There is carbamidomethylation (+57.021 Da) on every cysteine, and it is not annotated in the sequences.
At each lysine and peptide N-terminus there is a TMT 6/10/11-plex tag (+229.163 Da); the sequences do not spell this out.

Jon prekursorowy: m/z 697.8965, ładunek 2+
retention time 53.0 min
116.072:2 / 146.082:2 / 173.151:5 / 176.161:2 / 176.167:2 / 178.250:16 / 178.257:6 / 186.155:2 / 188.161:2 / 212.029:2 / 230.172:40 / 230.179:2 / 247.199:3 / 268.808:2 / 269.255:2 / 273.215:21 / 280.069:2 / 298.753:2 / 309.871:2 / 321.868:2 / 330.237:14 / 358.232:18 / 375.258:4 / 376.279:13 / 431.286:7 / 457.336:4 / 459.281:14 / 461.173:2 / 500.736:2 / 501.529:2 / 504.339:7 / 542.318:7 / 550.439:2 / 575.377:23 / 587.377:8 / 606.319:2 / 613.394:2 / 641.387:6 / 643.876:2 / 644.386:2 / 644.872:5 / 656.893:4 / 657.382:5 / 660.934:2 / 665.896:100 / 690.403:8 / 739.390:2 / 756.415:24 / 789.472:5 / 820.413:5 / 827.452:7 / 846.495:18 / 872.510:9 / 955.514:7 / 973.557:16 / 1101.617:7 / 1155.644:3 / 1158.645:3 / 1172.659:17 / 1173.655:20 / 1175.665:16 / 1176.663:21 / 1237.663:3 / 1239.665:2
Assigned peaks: 665.90 precursor-64^2 | 230.17 whole tag | 756.42 b5-64 | 575.38 y3 | 358.23 b1 | 973.56 y7-64 | 459.28 b2 | 330.24 a1 | 376.28 y1 | 872.51 y6-64 | 690.40 y4 | 431.29 a2 | 542.32 b3-64 | 955.51 b7-64 | 504.34 y2 | 827.45 b6-64 | 641.39 b4-64 | 789.47 y5 | 820.41 b5 | 606.32 b3
Ranked matches:
  QTM[Oxidation]VDAQK [near certain]
Mods: oxidation on M3
Explained intensity: 58%
Backbone bonds with an ion: 7 of 7
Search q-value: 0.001
Source protein: ABC transporter substrate-binding protein (Dhaf_1947, B8FR72)
Precursor neutral mass: 1393.778 Da

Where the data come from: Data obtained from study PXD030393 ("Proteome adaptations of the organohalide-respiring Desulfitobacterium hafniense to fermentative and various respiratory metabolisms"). The sample originates from Desulfitobacterium hafniense DCB-2. Recorded for this sample: strain: DCB-2; material: cells; extract: OFF-Gel peptide fraction; fraction: 06. Proteins were digested with trypsin. Instrument and fragmentation method: Orbitrap Fusion Lumos, HCD.